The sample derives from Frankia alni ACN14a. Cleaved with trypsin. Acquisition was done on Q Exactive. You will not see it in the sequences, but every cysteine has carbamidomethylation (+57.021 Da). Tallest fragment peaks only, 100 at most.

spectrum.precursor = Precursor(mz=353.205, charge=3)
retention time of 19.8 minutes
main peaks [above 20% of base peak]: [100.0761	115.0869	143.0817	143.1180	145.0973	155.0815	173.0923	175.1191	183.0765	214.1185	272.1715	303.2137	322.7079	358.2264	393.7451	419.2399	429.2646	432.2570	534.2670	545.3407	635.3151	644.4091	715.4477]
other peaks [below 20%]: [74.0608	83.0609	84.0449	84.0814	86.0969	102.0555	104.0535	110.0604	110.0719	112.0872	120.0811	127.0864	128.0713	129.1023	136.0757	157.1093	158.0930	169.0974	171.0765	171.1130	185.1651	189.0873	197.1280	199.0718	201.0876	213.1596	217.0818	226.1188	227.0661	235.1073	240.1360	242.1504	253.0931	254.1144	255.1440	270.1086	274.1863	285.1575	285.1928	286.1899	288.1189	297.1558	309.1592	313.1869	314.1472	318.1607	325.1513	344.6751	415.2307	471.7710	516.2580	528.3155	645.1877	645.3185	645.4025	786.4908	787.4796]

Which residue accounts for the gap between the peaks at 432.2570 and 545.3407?
Observed 113.0837, residue mass 113.0841, matched to leucine or isoleucine (L/I).

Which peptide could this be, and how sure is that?
EAAAAVLEKR
Reliability: almost certain, 99%

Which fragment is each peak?
immonium E-H2O: 84.0449
immonium K-NH3: 84.0814
immonium L/I: 86.0969
a(1): 102.0555
immonium R-NH3: 112.0872
int(AA-CO): 115.0869
int(AA): 143.0817
int(AV-CO): 143.1180
y(1)-H2O: 157.1093
y(1)-NH3: 158.0930
int(AV): 171.1130
a(2): 173.0923
y(1): 175.1191
b(2)-H2O: 183.0765
int(VL-CO): 185.1651
b(2): 201.0876
int(VL): 213.1596
int(AAA): 214.1185
int(AAV): 242.1504
b(3)-H2O: 254.1144
int(AAAA): 285.1575
y(2)-NH3: 286.1899
y(2): 303.2137
int(AAAV): 313.1869
y(5)²⁺: 322.7079
b(4)-H2O: 325.1513
y(6)²⁺: 358.2264
y(7)²⁺: 393.7451
y(3)-NH3: 415.2307
y(8)²⁺: 429.2646
y(3): 432.2570
y(4)-NH3: 528.3155
y(4): 545.3407
y(5): 644.4091
y(6): 715.4477
y(7): 786.4908

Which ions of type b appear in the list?
b2.

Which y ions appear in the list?
y1, y2, y3, y4, y5, y6, y7 and y8.

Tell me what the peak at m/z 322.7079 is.
The peak at m/z 322.7079 is assigned to y(5)²⁺, which represents the last 5 residues (VLEKR), charge 2+.